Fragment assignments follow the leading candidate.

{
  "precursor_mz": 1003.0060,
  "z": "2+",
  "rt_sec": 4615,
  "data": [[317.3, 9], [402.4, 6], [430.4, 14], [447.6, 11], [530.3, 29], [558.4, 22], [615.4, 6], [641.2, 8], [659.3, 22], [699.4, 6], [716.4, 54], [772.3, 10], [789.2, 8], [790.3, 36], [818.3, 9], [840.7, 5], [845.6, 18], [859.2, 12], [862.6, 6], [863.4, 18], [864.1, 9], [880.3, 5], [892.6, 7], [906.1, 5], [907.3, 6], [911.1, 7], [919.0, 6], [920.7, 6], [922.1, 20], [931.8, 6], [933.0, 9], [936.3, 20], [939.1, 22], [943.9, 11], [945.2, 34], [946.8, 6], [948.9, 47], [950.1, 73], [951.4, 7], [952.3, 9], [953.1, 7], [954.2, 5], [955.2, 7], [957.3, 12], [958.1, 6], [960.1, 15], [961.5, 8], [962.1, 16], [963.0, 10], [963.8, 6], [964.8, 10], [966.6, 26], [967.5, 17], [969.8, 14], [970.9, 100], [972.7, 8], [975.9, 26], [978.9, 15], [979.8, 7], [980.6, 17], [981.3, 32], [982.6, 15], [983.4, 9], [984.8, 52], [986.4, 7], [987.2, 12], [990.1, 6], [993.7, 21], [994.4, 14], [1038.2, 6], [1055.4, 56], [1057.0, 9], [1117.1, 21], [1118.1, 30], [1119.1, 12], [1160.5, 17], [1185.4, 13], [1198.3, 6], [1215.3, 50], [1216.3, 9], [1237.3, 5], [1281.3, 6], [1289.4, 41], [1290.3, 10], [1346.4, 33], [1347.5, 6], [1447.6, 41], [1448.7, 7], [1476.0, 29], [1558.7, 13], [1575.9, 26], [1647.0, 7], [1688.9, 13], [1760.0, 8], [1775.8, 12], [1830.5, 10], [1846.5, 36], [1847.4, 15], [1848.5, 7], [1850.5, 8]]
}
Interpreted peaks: {"317.3": "b1", "402.4": "a2", "430.4": "b2", "530.3": "y5 or a3", "558.4": "b3", "641.2": "b4-H2O or y6-H2O", "659.3": "y6 or b4", "699.4": "y7-NH3", "716.4": "y7", "772.3": "b5-H2O", "790.3": "b5", "950.1": "b6", "1055.4": "y10", "1160.5": "b8", "1215.3": "y11", "1216.3": "y11 13C", "1289.4": "b9", "1290.3": "b9 13C", "1346.4": "y12", "1347.5": "y12 13C", "1447.6": "y13", "1448.7": "y13 13C", "1558.7": "y14-NH3", "1688.9": "y15", "1760.0": "b14"}
Potential peptides:
* [+229.1629]-SIQTMC[+57.0215]PIEGEGNIAR (confident, 99%)
Mods: a TMT 6/10/11-plex tag on the N-terminus and carbamidomethylation on C6
Molecular formula: C80[13C]4H142N23[15N]O28S2
Share of listed intensity explained: 35%
Protein match: Aminoacyl tRNA synthase complex-interacting multifunctional protein 2 (AIMP2, Q13155)
Organism: Homo sapiens
Measured neutral mass: 2003.997 Da
Termini: one end was not made by the enzyme
Order taken from the database: P7-I8, G10-I14, A15-R16

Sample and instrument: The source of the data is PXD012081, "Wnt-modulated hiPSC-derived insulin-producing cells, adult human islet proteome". Organism: Homo sapiens. For digestion, trypsin was used. Tandem mass spectra were obtained on Orbitrap Fusion by means of CID fragmentation. Low-resolution MS/MS; allow 0.5 m/z on fragment masses.